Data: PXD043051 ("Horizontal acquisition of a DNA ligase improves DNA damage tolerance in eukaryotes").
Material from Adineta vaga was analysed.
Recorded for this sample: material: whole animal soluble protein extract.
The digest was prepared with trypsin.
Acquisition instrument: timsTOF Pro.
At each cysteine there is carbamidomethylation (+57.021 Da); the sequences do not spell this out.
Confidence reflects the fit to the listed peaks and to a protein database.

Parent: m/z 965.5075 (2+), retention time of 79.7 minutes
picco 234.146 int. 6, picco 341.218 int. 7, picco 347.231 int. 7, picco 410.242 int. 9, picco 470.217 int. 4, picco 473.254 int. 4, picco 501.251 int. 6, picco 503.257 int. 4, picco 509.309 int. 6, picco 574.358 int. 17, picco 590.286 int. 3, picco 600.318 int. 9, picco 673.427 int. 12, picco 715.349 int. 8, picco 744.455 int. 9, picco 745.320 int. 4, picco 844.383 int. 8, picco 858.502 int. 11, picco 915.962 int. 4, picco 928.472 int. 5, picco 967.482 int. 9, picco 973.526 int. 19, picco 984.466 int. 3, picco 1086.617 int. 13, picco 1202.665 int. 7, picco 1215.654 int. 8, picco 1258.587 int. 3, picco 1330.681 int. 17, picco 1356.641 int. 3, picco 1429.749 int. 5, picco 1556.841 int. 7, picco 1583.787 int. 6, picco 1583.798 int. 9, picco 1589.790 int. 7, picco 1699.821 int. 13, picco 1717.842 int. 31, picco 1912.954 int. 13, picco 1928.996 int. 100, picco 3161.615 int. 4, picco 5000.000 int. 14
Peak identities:
234.146 y2
347.231 y3
574.358 y5
673.427 y6
744.455 y7
858.502 y8
973.526 y9
1086.617 y10
1215.654 y11
1330.681 y12
1429.749 y13
1589.790 y14
1717.842 y15
915.962 y16++
341.218 b3
501.251 b4
600.318 b5
715.349 b6
844.383 b7
1356.641 b12
1583.787 b14
1699.821 y15-H2O
473.254 a4
Candidates:
* VLQCVDELDNAVNLISK [very strong, 99%]
Modifications: only the fixed ones; Calculated mass: 1928.9877 Da; Precursor error: +6.6 ppm; Share of listed intensity explained: 53%; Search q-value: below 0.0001; Neutral mass: 1929.000 Da; Order not shown by the fragments: N13-L14, S16-K17